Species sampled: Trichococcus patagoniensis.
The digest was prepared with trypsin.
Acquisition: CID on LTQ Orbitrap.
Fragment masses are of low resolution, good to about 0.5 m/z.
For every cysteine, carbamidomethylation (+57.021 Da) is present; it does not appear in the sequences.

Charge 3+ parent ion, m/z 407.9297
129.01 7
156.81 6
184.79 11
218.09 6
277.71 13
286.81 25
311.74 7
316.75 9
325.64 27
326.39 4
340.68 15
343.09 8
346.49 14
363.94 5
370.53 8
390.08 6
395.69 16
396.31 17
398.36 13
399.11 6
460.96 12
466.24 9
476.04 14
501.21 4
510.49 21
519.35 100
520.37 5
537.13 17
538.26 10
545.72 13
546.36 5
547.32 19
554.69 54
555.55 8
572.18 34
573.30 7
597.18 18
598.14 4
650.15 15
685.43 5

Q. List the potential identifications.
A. LASHKLPVKTK (0.99)

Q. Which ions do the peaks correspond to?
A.
572.18: y5
286.81: y5(2+)
685.43: y6
343.09: y6(2+)
476.04: y8(2+)
519.35: y9(2+)
346.49: y9(3+)
554.69: y10(2+)
184.79: b2
537.13: b5
650.15: b6
129.01: y1-H2O
277.71: y5-H2O(2+)
545.72: y10-H2O(2+)
316.75: b6-H2O(2+)
156.81: a2
325.64: b6(2+) or b9(3+)
573.30: y5+i

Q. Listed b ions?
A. b2, b5 and b6.

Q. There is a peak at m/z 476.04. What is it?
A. m/z 476.04 = y8(2+); the last 8 residues (HKLPVKTK), charge 2+.

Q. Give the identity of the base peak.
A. Ion y9(2+) is the peak at m/z 519.35: the last 9 residues (SHKLPVKTK), charge 2+.

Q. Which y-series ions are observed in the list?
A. y5, y6, y8, y9 and y10.